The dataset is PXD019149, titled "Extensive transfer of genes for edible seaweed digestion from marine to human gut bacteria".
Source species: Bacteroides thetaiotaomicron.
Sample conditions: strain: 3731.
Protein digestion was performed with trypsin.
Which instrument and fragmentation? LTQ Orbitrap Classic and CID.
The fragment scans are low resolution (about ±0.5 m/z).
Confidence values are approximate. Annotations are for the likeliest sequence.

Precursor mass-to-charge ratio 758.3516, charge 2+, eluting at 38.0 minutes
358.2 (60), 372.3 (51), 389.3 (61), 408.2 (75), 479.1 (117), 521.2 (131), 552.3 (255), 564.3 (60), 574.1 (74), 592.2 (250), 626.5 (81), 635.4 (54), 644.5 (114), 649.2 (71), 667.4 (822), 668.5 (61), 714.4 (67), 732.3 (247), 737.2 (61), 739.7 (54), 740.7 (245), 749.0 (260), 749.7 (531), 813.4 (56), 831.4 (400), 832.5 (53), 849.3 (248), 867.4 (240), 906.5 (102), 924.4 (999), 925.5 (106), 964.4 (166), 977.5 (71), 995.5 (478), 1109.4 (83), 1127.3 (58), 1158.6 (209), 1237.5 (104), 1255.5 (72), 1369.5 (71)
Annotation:
* 389.3 = y3 +QNK
* 552.3 = y4 +Y
* 667.4 = y5 +D
* 867.4 = y7 +TV
* 924.4 = y8 +G
* 995.5 = y9 +A
* 1158.6 = y10 +Y
* 644.5 = y11++ +E
* 358.2 = b3 +LDE
* 521.2 = b4 +Y
* 592.2 = b5 +A
* 849.3 = b8 +GTV
* 964.4 = b9 +D
* 1255.5 = b11 +YQ
* 1369.5 = b12 +N
* 372.3 = y3-NH3
* 977.5 = y9-H2O
* 635.4 = y11-H2O++
* 574.1 = b5-H2O
* 732.3 = b7-H2O
* 831.4 = b8-H2O
* 1109.4 = b10-H2O
* 1237.5 = b11-H2O
* 564.3 = a5
* 749.7 = precursor-H2O++
* 668.5 = y5 13C
* 832.5 = b8-H2O 13C
* 925.5 = y8 13C
Sequences that fit:
1) LDEYAGTVDYQNK	high
PTMs: none
Elemental formula: C66H98N16O25
Precursor mass error: -0.2 ppm
Share of listed intensity explained: 83%
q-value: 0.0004
Measured neutral mass: 1514.689 Da
Order not fixed by the main ion series: L1-D2, T7-V8